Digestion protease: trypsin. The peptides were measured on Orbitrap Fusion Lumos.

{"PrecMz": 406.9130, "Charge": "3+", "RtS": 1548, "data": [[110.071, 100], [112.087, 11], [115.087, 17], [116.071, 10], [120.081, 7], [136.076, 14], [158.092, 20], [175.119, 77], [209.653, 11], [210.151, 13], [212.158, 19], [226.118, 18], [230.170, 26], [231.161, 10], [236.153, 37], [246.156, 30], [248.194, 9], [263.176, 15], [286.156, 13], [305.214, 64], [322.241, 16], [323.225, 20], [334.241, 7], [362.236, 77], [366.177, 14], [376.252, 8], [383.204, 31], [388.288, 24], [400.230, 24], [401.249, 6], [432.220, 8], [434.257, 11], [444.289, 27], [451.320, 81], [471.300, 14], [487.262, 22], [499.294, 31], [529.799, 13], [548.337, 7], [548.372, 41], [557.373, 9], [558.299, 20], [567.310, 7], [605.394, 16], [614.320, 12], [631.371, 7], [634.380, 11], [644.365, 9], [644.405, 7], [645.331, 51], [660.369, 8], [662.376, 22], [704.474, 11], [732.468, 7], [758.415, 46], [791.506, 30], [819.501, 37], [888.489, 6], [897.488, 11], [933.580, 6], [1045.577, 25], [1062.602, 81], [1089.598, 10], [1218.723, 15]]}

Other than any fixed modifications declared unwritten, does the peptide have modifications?
Yes. On the peptide: a TMTpro tag on the N-terminus.

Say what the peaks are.
175.119: y1 +R; 400.230: y3 +PQ; 487.262: y4 +S; 558.299: y5 +A; 645.331: y6 +S; 758.415: y7 +I; 231.161: b1^2+ +(tmtpro)-R; 732.468: b4 +ISA; 819.501: b5 +S; 158.092: y1-NH3; 383.204: y3-NH3; 557.373: b2-NH3; 644.405: b3-NH3; 401.249: b5-H2O^2+; 704.474: a4; 791.506: a5; 1218.723: prec; 112.087: immonium R-NH3; 305.214: tag ion

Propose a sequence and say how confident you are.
{"(tmtpro)-RISASPQR": "very strong"}

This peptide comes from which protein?
Aspartyl aminopeptidase (Dnpep, Q9Z2W0), residues 320 to 327 (other genes whose proteins hold it: 1).

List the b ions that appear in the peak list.
b1, b4 and b5.

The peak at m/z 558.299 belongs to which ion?
m/z 558.299 = y5; the last 5 residues (ASPQR), charge 1+.